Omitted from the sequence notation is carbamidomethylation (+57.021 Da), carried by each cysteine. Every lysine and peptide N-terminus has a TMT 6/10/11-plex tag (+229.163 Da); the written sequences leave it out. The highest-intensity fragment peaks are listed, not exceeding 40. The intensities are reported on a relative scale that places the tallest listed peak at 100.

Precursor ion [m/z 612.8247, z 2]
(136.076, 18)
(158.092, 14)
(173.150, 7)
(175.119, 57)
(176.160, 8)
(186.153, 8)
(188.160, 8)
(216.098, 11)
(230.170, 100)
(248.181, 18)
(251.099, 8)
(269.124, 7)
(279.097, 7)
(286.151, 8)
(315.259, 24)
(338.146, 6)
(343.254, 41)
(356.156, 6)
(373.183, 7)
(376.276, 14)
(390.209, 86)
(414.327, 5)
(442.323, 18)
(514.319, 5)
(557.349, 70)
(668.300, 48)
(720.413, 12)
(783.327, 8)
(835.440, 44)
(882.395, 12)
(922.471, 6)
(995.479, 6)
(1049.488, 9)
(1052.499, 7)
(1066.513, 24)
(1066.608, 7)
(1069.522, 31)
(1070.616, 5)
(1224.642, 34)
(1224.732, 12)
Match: LVDYDSQR (confidence 99%)
PTMs: only the fixed ones
Theoretical neutral mass: 1223.6349 Da
Intensity explained: 76%
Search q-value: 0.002
Measured neutral mass: 1223.635 Da
Order taken from the database: none
Fragment ions: Imm-Y 136.08, y_1-NH3 158.09, y_1 175.12, SQ internal 216.10, whole tag 230.17, DY internal 279.10, y_2-NH3 286.15, a_1 315.26, b_1 343.25, y_3-NH3 373.18, y_3 390.21, a_2 414.33, b_2 442.32, b_3 557.35, y_5 668.30, b_4 720.41, y_6 783.33, b_5 835.44, y_7 882.40, b_6 922.47, parent 1224.64

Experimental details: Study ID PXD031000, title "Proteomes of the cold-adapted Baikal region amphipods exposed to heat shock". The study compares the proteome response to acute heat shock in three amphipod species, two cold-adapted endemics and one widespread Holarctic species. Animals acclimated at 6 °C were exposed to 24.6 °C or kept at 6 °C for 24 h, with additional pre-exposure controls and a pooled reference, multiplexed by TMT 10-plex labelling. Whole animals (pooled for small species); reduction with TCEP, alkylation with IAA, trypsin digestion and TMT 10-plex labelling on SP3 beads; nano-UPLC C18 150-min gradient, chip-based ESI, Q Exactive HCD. Sample details: organism: Eulimnogammarus cyaneus; material: whole body; mixed conditions: heat shock (24.6 °C, 24 h), control 6 °C before and after exposition, pooled reference. For digestion, trypsin was used. Mass spectrometer: Q Exactive. Processing: isotope clusters collapsed and converted to charge 1; other peaks left as measured.